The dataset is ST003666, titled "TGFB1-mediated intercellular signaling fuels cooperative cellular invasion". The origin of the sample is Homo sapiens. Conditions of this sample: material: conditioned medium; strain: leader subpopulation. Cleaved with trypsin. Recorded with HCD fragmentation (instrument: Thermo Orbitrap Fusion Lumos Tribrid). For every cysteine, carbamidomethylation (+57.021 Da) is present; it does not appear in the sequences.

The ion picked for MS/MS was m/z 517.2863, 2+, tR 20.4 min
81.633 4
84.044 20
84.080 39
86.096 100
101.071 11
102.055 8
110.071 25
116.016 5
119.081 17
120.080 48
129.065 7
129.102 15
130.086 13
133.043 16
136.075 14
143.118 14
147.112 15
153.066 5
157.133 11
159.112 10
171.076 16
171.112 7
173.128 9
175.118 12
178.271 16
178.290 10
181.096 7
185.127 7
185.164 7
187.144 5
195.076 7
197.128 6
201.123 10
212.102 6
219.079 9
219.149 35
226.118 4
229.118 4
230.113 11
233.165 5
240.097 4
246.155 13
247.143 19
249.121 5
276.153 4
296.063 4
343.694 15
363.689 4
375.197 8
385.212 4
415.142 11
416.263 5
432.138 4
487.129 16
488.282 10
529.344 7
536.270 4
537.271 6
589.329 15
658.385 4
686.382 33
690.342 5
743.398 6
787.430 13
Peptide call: VFTPTIEAR (0.99)
Formula: C47H76N12O14
Calculated monoisotopic mass: 1032.5604 Da
Precursor error: -2.3 ppm
Intensity explained: 44%
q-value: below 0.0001
Protein match: Receptor-type tyrosine-protein phosphatase F (PTPRF, P10586)
Neutral mass: 1032.558 Da
Stretches of unproven order: V1-F2
Fragment ions: 86.096 -> imm L/I; 120.080 -> imm F; 219.149 -> a(2)+; 686.382 -> y(6)+; 84.044 -> imm E-H2O; 247.143 -> b(2)+; 589.329 -> y(5)+; 343.694 -> y(6)++; 787.430 -> y(7)+; 246.155 -> y(2)+; 175.118 -> y(1)+; 488.282 -> y(4)+; 375.197 -> y(3)+; 102.055 -> imm E; 249.121 -> int(FT); 385.212 -> y(7)-H2O++